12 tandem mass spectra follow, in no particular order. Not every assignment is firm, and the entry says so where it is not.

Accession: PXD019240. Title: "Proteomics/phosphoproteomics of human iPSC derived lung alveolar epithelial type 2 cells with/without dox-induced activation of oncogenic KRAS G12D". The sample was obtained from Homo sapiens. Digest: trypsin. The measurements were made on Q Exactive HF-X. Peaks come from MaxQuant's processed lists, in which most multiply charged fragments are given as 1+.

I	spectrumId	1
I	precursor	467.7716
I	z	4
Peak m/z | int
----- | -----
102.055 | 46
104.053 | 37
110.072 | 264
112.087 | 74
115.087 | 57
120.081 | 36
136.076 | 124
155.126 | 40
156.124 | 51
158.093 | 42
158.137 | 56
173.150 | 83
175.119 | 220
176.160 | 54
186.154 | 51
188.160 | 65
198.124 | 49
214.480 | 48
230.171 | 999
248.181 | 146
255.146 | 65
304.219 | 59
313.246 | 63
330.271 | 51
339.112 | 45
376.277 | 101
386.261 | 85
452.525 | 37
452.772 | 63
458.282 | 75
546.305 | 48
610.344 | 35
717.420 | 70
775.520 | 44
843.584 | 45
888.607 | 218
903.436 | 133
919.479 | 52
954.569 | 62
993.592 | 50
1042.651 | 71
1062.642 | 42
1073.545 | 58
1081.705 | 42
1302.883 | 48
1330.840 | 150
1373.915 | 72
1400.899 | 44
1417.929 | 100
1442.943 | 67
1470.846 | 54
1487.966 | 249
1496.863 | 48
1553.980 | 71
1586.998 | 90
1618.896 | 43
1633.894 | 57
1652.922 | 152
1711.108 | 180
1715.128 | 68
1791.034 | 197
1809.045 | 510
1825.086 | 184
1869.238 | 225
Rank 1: unknown

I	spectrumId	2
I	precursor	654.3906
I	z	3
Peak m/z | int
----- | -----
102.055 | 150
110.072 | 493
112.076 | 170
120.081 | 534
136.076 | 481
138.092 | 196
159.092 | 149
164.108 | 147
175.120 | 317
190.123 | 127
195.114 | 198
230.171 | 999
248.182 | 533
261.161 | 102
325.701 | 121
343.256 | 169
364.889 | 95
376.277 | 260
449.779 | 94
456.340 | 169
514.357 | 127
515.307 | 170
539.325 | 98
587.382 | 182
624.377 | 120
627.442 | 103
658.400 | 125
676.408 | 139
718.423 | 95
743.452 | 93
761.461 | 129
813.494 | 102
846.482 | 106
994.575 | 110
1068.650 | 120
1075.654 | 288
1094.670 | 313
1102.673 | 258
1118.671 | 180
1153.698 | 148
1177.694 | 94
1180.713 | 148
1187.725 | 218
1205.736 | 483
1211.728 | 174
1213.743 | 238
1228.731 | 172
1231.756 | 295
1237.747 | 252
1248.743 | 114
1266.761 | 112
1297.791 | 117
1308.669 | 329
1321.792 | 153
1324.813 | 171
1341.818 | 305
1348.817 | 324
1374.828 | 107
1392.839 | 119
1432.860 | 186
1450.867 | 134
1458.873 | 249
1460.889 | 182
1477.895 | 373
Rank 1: unknown

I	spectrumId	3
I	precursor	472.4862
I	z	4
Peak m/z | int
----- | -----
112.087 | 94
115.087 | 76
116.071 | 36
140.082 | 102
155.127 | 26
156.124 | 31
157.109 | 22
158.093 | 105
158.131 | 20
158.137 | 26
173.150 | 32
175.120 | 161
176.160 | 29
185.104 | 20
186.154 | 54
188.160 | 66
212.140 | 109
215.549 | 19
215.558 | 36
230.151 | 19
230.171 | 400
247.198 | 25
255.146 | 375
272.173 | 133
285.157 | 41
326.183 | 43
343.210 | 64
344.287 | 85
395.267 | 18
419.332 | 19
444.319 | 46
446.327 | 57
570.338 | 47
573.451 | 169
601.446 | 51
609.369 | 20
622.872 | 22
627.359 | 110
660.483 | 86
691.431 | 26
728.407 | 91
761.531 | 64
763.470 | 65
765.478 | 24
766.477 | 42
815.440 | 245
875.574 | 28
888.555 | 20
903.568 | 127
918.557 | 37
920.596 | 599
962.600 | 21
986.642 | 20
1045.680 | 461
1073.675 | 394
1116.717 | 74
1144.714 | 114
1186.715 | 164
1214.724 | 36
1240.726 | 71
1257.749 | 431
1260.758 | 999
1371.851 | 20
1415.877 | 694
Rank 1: none found

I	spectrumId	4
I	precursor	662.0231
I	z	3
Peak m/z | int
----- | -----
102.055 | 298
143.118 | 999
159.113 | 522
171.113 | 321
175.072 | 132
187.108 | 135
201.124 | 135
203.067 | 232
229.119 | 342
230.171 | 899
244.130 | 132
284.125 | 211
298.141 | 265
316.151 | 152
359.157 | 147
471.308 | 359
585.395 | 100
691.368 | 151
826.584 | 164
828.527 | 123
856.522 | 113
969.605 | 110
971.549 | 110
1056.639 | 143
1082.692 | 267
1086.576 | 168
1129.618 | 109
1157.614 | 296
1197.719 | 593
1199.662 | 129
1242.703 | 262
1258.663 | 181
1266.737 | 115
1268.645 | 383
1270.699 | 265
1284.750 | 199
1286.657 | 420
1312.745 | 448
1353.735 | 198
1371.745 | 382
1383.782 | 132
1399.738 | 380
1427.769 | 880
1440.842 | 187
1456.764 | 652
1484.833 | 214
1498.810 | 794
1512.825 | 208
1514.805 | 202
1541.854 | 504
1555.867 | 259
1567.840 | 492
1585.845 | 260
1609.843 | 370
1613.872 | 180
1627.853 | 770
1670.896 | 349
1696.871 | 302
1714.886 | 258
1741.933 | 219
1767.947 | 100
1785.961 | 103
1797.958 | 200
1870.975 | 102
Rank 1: no peptide assigned

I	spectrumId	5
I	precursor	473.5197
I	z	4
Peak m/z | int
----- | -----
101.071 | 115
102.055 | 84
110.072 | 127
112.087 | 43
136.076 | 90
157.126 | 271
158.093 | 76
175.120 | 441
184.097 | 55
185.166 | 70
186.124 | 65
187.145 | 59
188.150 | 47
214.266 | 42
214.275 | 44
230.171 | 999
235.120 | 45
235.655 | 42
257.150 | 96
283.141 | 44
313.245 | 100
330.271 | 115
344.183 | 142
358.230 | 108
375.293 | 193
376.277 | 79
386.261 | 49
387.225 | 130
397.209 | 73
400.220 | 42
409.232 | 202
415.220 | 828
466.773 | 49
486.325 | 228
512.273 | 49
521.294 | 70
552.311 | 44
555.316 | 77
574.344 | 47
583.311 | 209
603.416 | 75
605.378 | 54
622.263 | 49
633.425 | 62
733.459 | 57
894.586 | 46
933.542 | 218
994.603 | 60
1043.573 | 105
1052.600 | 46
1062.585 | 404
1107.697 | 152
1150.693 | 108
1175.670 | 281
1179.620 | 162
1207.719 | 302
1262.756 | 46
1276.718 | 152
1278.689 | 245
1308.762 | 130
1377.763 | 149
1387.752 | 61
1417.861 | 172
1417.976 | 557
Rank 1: unassigned

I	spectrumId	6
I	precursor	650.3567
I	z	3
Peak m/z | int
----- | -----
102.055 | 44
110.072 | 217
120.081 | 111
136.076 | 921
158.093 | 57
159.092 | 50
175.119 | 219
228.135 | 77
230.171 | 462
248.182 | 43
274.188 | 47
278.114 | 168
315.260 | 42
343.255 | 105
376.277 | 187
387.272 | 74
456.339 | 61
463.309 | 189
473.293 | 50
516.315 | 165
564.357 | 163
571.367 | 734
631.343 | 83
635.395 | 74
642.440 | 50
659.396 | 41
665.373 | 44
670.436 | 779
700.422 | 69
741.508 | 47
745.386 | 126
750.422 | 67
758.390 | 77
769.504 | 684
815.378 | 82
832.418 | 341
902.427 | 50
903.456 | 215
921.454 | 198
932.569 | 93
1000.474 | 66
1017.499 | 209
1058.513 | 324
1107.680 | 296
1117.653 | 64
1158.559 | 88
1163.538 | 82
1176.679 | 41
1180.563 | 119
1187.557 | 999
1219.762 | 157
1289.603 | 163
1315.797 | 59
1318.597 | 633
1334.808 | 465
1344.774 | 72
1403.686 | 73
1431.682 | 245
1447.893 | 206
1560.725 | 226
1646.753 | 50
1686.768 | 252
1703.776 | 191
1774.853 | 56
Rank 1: not identified

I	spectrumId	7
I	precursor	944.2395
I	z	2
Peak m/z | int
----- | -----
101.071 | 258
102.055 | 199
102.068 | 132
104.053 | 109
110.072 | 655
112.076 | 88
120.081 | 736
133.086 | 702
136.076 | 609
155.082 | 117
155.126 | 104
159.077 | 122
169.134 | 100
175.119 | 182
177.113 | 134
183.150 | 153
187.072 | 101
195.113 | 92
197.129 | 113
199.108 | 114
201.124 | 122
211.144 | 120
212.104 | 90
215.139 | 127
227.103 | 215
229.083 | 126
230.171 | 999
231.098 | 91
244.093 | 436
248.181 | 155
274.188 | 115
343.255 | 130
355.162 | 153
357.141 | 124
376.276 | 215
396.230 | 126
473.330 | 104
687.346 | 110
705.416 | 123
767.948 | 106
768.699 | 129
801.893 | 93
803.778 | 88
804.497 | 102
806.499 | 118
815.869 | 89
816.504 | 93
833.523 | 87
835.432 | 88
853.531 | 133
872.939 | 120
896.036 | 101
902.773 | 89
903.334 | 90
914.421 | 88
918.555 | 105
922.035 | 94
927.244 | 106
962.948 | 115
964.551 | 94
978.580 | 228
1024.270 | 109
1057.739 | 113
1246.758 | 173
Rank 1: none found

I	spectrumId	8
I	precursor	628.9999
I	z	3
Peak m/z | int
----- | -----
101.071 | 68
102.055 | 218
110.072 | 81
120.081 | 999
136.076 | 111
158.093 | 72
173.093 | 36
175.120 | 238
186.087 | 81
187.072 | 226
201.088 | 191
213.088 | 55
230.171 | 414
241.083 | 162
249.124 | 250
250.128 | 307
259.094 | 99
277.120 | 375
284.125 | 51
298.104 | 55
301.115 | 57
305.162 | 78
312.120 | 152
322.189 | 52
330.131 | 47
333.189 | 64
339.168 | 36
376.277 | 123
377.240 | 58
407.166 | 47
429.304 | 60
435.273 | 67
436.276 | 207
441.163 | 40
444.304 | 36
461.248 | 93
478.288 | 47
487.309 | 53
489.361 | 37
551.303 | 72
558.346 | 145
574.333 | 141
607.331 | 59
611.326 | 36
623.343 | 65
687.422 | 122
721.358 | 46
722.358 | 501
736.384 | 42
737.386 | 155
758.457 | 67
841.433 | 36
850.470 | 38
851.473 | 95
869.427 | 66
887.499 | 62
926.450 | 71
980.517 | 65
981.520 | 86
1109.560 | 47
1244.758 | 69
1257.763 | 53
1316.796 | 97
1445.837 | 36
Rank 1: no reliable match

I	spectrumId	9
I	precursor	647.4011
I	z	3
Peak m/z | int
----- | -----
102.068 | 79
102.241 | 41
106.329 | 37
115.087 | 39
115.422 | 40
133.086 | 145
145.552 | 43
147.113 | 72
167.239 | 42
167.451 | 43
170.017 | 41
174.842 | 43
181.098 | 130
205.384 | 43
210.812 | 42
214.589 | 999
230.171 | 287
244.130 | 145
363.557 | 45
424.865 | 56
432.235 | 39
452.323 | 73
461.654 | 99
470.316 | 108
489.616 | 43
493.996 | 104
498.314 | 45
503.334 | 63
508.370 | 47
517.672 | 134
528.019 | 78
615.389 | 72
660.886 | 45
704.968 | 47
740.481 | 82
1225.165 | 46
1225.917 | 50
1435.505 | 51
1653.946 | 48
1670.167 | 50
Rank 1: no confident match

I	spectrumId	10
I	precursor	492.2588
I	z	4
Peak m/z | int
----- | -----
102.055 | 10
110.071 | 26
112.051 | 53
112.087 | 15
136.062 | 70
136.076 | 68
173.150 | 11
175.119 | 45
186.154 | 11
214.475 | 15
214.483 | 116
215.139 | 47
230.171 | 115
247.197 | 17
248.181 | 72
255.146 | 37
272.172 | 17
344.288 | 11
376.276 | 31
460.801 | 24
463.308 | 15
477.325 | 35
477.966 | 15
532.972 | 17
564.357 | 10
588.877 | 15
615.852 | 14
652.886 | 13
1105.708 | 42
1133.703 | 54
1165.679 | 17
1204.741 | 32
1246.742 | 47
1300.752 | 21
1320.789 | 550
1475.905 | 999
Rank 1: (+42.01)-M(+15.99)GDNPFQPK(+229.16)SNSK(+229.16)
Est. probability: 30%
Close rivals: none
Peak assignments: cleaved tag at 230.17, y(1)+ at 376.28, y(2)+ at 463.31, y(7)+ at 1246.74

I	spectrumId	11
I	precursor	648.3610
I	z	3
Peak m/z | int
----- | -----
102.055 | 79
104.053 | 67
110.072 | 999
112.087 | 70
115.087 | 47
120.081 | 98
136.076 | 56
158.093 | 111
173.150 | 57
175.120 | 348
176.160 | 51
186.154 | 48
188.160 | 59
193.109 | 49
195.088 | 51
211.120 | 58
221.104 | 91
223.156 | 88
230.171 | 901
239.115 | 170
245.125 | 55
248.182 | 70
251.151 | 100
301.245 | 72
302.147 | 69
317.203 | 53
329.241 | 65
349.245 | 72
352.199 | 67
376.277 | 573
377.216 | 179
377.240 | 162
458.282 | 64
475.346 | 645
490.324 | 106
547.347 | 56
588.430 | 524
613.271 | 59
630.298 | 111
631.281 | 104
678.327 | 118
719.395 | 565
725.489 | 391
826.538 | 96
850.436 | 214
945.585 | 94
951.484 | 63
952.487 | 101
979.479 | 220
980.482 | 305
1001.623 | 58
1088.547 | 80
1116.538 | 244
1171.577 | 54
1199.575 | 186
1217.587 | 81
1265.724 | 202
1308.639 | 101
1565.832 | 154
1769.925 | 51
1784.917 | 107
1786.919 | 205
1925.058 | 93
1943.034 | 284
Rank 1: no reliable match

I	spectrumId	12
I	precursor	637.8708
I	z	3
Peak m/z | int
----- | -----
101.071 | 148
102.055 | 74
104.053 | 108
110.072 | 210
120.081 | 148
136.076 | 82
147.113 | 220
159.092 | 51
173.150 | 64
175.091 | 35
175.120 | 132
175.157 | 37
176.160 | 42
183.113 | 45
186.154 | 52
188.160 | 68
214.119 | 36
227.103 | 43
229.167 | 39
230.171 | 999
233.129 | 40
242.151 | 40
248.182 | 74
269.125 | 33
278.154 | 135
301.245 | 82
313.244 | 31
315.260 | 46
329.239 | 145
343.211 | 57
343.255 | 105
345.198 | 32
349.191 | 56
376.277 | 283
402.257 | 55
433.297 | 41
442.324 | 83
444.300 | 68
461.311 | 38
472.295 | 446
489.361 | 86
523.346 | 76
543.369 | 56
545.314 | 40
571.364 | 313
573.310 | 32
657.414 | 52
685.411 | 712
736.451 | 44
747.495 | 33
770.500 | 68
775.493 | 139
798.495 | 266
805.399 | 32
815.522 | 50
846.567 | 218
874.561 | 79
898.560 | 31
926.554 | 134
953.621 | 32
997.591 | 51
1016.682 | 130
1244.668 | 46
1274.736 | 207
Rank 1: no reliable match